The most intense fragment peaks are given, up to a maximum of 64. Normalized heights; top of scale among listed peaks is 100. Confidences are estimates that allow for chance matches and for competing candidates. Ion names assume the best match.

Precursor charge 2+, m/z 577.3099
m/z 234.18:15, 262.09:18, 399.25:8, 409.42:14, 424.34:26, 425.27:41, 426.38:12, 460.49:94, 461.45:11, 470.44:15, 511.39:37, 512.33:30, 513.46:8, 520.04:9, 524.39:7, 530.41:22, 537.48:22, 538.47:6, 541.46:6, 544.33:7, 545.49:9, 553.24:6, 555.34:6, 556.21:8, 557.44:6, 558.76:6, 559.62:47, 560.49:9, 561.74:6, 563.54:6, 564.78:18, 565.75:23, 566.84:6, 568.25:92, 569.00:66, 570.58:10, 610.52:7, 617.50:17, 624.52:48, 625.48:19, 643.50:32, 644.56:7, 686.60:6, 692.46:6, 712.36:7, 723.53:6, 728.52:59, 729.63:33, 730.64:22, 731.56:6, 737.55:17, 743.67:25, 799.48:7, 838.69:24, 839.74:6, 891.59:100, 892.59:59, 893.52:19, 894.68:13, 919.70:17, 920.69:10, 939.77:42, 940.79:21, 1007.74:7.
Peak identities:
m/z 424.34: y3 +NYK
m/z 511.39: y4 +S
m/z 624.52: y5 +L
m/z 737.55: y6 +L
m/z 838.69: y7 +T
m/z 939.77: y8 +T
m/z 470.44: y8(2+)
m/z 520.04: y9(2+) +V
m/z 530.41: b5
m/z 643.50: b6 +L
m/z 1007.74: b9 +SNY
m/z 399.25: b4-H2O
m/z 568.25: parent-H2O(2+)
m/z 644.56: b6 isotope
m/z 839.74: y7 isotope
m/z 940.79: y8 isotope
Plausible peptides:
1. DVTTLLSNYK 0.99
Modified residues: none | Calculated monoisotopic mass: 1152.6027 Da | Explained intensity: 30% | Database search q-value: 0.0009 | Precursor neutral mass: 1152.605 Da | Stretches of unproven order: N8-Y9

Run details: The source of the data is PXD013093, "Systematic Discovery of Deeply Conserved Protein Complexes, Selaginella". Sampled organism(s): Selaginella moellendorffii. Recorded for this sample: run type: fraction series; material: green tissue; extract: native protein extract, size exclusion chromatography; fraction: SEC fraction 12. The proteins underwent trypsin digestion. Which instrument? Orbitrap Fusion Lumos. MS2 resolution: low (0.5 m/z tolerance).